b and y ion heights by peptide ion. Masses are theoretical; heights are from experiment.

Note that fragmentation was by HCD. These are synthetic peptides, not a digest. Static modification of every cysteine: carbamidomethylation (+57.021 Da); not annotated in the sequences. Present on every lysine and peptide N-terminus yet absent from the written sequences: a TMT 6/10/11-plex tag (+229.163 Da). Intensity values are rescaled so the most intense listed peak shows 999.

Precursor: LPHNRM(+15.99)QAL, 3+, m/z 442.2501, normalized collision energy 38
peak_mz 132.102, i 190, ann y1+ / peak_mz 203.139, i 60, ann y2+ / peak_mz 289.187, i 140, ann b3++
peak_mz 343.254, i 999, ann b1+ / peak_mz 346.208, i 80, ann b4++ / peak_mz 424.259, i 180, ann b5++
peak_mz 440.307, i 230, ann b2+ / peak_mz 491.748, i 10, ann y8++ / peak_mz 497.776, i 100, ann b6++
peak_mz 561.806, i 130, ann b7++ / peak_mz 577.366, i 60, ann b3+ / peak_mz 597.324, i 10, ann b8++
peak_mz 691.409, i 20, ann b4+ / peak_mz 748.377, i 30, ann y6+

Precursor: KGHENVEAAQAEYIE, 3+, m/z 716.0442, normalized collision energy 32
peak_mz 148.060, i 70, ann y1+ / peak_mz 261.145, i 200, ann y2+ / peak_mz 391.258, i 10, ann b3++
peak_mz 424.208, i 20, ann y3+ / peak_mz 455.779, i 30, ann b4++ / peak_mz 512.801, i 60, ann b5++
peak_mz 562.335, i 120, ann b6++ / peak_mz 587.428, i 30, ann b1+ / peak_mz 626.856, i 350, ann b7++
peak_mz 662.375, i 529, ann b8++ / peak_mz 697.893, i 729, ann b9++ / peak_mz 761.923, i 769, ann b10++
peak_mz 781.508, i 10, ann b3+ / peak_mz 797.441, i 509, ann b11++ / peak_mz 861.962, i 999, ann b12++
peak_mz 910.551, i 10, ann b4+ / peak_mz 943.494, i 110, ann b13++ / peak_mz 1252.705, i 10, ann b7+

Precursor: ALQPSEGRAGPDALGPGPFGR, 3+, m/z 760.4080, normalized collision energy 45
peak_mz 175.119, i 709, ann y1+ / peak_mz 232.140, i 100, ann y2+ / peak_mz 301.207, i 679, ann b1+
peak_mz 414.291, i 579, ann b2+ / peak_mz 476.262, i 100, ann y4+ / peak_mz 533.283, i 110, ann y5+
peak_mz 542.350, i 809, ann b3+ / peak_mz 630.336, i 300, ann y6+ / peak_mz 687.357, i 430, ann y7+
peak_mz 704.873, i 569, ann b12++ / peak_mz 712.873, i 120, ann y15++ / peak_mz 740.391, i 180, ann b13++
peak_mz 796.933, i 120, ann b14++ / peak_mz 800.441, i 150, ann y8+ / peak_mz 825.444, i 280, ann b15++
peak_mz 855.477, i 120, ann b6+ / peak_mz 869.437, i 210, ann y18++ / peak_mz 871.478, i 999, ann y9+
peak_mz 902.481, i 170, ann b17++ / peak_mz 912.499, i 60, ann b7+ / peak_mz 933.466, i 60, ann y19++
peak_mz 986.505, i 120, ann y10+ / peak_mz 1083.558, i 170, ann y11+ / peak_mz 1140.580, i 240, ann y12+
peak_mz 1211.617, i 250, ann y13+ / peak_mz 1408.738, i 60, ann b12+

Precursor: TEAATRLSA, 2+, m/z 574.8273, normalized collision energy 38
peak_mz 177.087, i 390, ann y2+ / peak_mz 290.171, i 70, ann y3+ / peak_mz 331.218, i 270, ann b1+
peak_mz 430.245, i 999, ann b6++ / peak_mz 446.272, i 70, ann y4+ / peak_mz 460.260, i 400, ann b2+
peak_mz 486.787, i 130, ann b7++ / peak_mz 530.303, i 500, ann b8++ / peak_mz 531.298, i 410, ann b3+
peak_mz 547.320, i 80, ann y5+ / peak_mz 602.335, i 869, ann b4+ / peak_mz 618.357, i 160, ann y6+
peak_mz 689.394, i 460, ann y7+ / peak_mz 703.382, i 260, ann b5+ / peak_mz 818.437, i 300, ann y8+

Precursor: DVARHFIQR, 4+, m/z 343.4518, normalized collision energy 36
peak_mz 175.119, i 511, ann y1+ / peak_mz 303.178, i 813, ann y2+ / peak_mz 336.206, i 999, ann b4++
peak_mz 345.197, i 883, ann b1+ / peak_mz 350.698, i 58, ann y5++ / peak_mz 404.735, i 163, ann b5++
peak_mz 416.262, i 651, ann y3+ / peak_mz 428.749, i 23, ann y6++ / peak_mz 444.266, i 372, ann b2+
peak_mz 464.267, i 488, ann y7++ / peak_mz 478.269, i 58, ann b6++ / peak_mz 513.801, i 23, ann y8++
peak_mz 515.303, i 418, ann b3+ / peak_mz 563.330, i 256, ann y4+ / peak_mz 671.404, i 302, ann b4+
peak_mz 700.389, i 81, ann y5+

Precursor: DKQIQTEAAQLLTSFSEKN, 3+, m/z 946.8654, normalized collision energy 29
peak_mz 345.197, i 90, ann b1+ / peak_mz 415.760, i 20, ann b3++ / peak_mz 472.302, i 50, ann b4++
peak_mz 490.319, i 90, ann y2+ / peak_mz 536.332, i 110, ann b5++ / peak_mz 586.856, i 80, ann b6++
peak_mz 619.361, i 60, ann y3+ / peak_mz 651.377, i 310, ann b7++ / peak_mz 686.895, i 470, ann b8++
peak_mz 702.455, i 10, ann b2+ / peak_mz 706.393, i 180, ann y4+ / peak_mz 722.414, i 509, ann b9++
peak_mz 786.443, i 999, ann b10++ / peak_mz 830.514, i 30, ann b3+ / peak_mz 842.985, i 609, ann b11++
peak_mz 853.462, i 170, ann y5+ / peak_mz 899.527, i 240, ann b12++ / peak_mz 940.494, i 310, ann y6+
peak_mz 943.598, i 40, ann b4+ / peak_mz 950.051, i 110, ann b13++ / peak_mz 993.567, i 20, ann b14++
peak_mz 1041.541, i 340, ann y7+ / peak_mz 1071.656, i 30, ann b5+ / peak_mz 1110.617, i 20, ann b16++
peak_mz 1154.625, i 220, ann y8+ / peak_mz 1247.699, i 20, ann y18++ / peak_mz 1267.710, i 90, ann y9+
peak_mz 1301.747, i 40, ann b7+ / peak_mz 1372.784, i 30, ann b8+ / peak_mz 1395.768, i 30, ann y10+
peak_mz 1443.821, i 50, ann b9+ / peak_mz 1466.805, i 20, ann y11+

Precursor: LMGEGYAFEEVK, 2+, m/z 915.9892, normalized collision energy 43
peak_mz 343.254, i 999, ann b1+ / peak_mz 376.276, i 619, ann y1+ / peak_mz 474.295, i 300, ann b2+
peak_mz 475.344, i 250, ann y2+ / peak_mz 531.316, i 190, ann b3+ / peak_mz 604.387, i 120, ann y3+
peak_mz 660.359, i 230, ann b4+ / peak_mz 717.380, i 280, ann b5+ / peak_mz 733.429, i 70, ann y4+
peak_mz 880.444, i 220, ann b6+ / peak_mz 951.481, i 170, ann b7+ / peak_mz 1098.549, i 50, ann b8+
peak_mz 1171.620, i 20, ann y8+ / peak_mz 1227.592, i 40, ann b9+ / peak_mz 1356.634, i 20, ann b10+

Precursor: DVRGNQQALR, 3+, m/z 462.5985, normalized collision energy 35
peak_mz 175.119, i 278, ann y1+ / peak_mz 288.203, i 38, ann y2+ / peak_mz 300.687, i 51, ann b3++
peak_mz 345.197, i 493, ann b1+ / peak_mz 359.240, i 76, ann y3+ / peak_mz 386.219, i 38, ann b5++
peak_mz 444.266, i 63, ann b2+ / peak_mz 450.248, i 63, ann b6++ / peak_mz 471.765, i 13, ann y8++
peak_mz 487.299, i 63, ann y4+ / peak_mz 514.278, i 164, ann b7++ / peak_mz 521.299, i 999, ann y9++
peak_mz 549.796, i 266, ann b8++ / peak_mz 606.338, i 114, ann b9++ / peak_mz 786.422, i 38, ann y7+

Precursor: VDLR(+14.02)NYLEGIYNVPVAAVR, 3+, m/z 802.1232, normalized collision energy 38
peak_mz 175.119, i 430, ann y1+ / peak_mz 258.169, i 10, ann y5++ / peak_mz 274.187, i 30, ann y2+
peak_mz 306.695, i 100, ann y6++ / peak_mz 329.239, i 90, ann b1+ / peak_mz 345.224, i 60, ann y3+
peak_mz 356.229, i 10, ann y7++ / peak_mz 364.237, i 70, ann b4++ / peak_mz 413.251, i 20, ann y8++
peak_mz 416.262, i 140, ann y4+ / peak_mz 421.258, i 60, ann b5++ / peak_mz 444.266, i 839, ann b2+
peak_mz 494.782, i 30, ann y9++ / peak_mz 502.790, i 100, ann b6++ / peak_mz 515.330, i 70, ann y5+
peak_mz 551.324, i 30, ann y10++ / peak_mz 557.350, i 60, ann b3+ / peak_mz 559.332, i 90, ann b7++
peak_mz 612.383, i 999, ann y6+ / peak_mz 623.853, i 280, ann b8++ / peak_mz 644.356, i 90, ann y12++
peak_mz 652.364, i 450, ann b9++ / peak_mz 700.898, i 20, ann y13++ / peak_mz 708.906, i 420, ann b10++
peak_mz 711.451, i 140, ann y7+ / peak_mz 790.438, i 360, ann b11++ / peak_mz 825.494, i 300, ann y8+
peak_mz 839.452, i 30, ann y15++ / peak_mz 847.459, i 709, ann b12++ / peak_mz 896.993, i 220, ann b13++
peak_mz 924.510, i 10, ann y16++ / peak_mz 981.052, i 579, ann y17++ / peak_mz 988.557, i 330, ann y9+
peak_mz 995.054, i 10, ann b15++ / peak_mz 1030.573, i 20, ann b16++ / peak_mz 1038.565, i 30, ann y18++
peak_mz 1101.641, i 40, ann y10+ / peak_mz 1115.625, i 30, ann b18++ / peak_mz 1117.657, i 20, ann b7+
peak_mz 1158.663, i 190, ann y11+ / peak_mz 1246.699, i 20, ann b8+ / peak_mz 1287.706, i 120, ann y12+
peak_mz 1303.721, i 30, ann b9+ / peak_mz 1400.790, i 40, ann y13+ / peak_mz 1416.805, i 30, ann b10+
peak_mz 1563.853, i 20, ann y14+ / peak_mz 1579.868, i 10, ann b11+ / peak_mz 1677.896, i 20, ann y15+
peak_mz 1792.979, i 10, ann b13+

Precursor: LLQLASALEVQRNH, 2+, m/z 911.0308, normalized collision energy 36
peak_mz 156.077, i 143, ann y1+ / peak_mz 270.120, i 86, ann y2+ / peak_mz 343.254, i 999, ann b1+
peak_mz 426.221, i 57, ann y3+ / peak_mz 456.338, i 628, ann b2+ / peak_mz 554.279, i 86, ann y4+
peak_mz 584.397, i 856, ann b3+ / peak_mz 653.348, i 200, ann y5+ / peak_mz 697.481, i 371, ann b4+
peak_mz 768.518, i 300, ann b5+ / peak_mz 776.475, i 214, ann b12++ / peak_mz 782.390, i 86, ann y6+
peak_mz 833.496, i 243, ann b13++ / peak_mz 855.550, i 157, ann b6+ / peak_mz 895.474, i 100, ann y7+
peak_mz 926.587, i 200, ann b7+ / peak_mz 966.512, i 114, ann y8+ / peak_mz 1039.671, i 128, ann b8+
peak_mz 1053.544, i 228, ann y9+ / peak_mz 1124.581, i 328, ann y10+ / peak_mz 1168.714, i 214, ann b9+
peak_mz 1237.665, i 257, ann y11+ / peak_mz 1267.782, i 71, ann b10+ / peak_mz 1365.723, i 257, ann y12+
peak_mz 1395.841, i 29, ann b11+ / peak_mz 1478.807, i 271, ann y13+

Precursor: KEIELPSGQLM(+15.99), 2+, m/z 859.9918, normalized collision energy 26
peak_mz 166.053, i 90, ann y1+ / peak_mz 279.137, i 170, ann y2+ / peak_mz 464.217, i 40, ann y4+
peak_mz 536.344, i 110, ann b5++ / peak_mz 584.871, i 60, ann b6++ / peak_mz 587.428, i 30, ann b1+
peak_mz 628.387, i 50, ann b7++ / peak_mz 648.302, i 350, ann y6+ / peak_mz 656.897, i 70, ann b8++
peak_mz 716.471, i 40, ann b2+ / peak_mz 720.927, i 769, ann b9++ / peak_mz 761.386, i 80, ann y7+
peak_mz 777.469, i 999, ann b10++ / peak_mz 829.555, i 60, ann b3+ / peak_mz 890.429, i 20, ann y8+
peak_mz 958.597, i 240, ann b4+ / peak_mz 1003.513, i 20, ann y9+ / peak_mz 1071.681, i 639, ann b5+
peak_mz 1255.766, i 90, ann b7+ / peak_mz 1312.788, i 60, ann b8+ / peak_mz 1440.846, i 190, ann b9+
peak_mz 1553.930, i 40, ann b10+

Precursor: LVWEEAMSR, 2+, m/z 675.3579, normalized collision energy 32
peak_mz 175.119, i 480, ann y1+ / peak_mz 262.151, i 70, ann y2+ / peak_mz 343.254, i 999, ann b1+
peak_mz 393.191, i 60, ann y3+ / peak_mz 442.323, i 709, ann b2+ / peak_mz 464.229, i 609, ann y4+
peak_mz 593.271, i 420, ann y5+ / peak_mz 628.402, i 260, ann b3+ / peak_mz 722.314, i 200, ann y6+
peak_mz 757.445, i 589, ann b4+ / peak_mz 886.487, i 719, ann b5+ / peak_mz 908.393, i 759, ann y7+
peak_mz 957.524, i 659, ann b6+ / peak_mz 1007.461, i 899, ann y8+ / peak_mz 1088.565, i 240, ann b7+

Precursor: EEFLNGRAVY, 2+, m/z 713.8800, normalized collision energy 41
peak_mz 182.081, i 90, ann y1+ / peak_mz 281.150, i 50, ann y2+ / peak_mz 359.213, i 330, ann b1+
peak_mz 488.255, i 729, ann b2+ / peak_mz 508.288, i 60, ann y4+ / peak_mz 538.290, i 320, ann b7++
peak_mz 565.309, i 140, ann y5+ / peak_mz 573.809, i 40, ann b8++ / peak_mz 623.343, i 40, ann b9++
peak_mz 635.324, i 999, ann b3+ / peak_mz 679.352, i 100, ann y6+ / peak_mz 748.408, i 539, ann b4+
peak_mz 792.436, i 90, ann y7+ / peak_mz 862.451, i 330, ann b5+ / peak_mz 919.472, i 240, ann b6+
peak_mz 939.505, i 210, ann y8+ / peak_mz 1068.547, i 220, ann y9+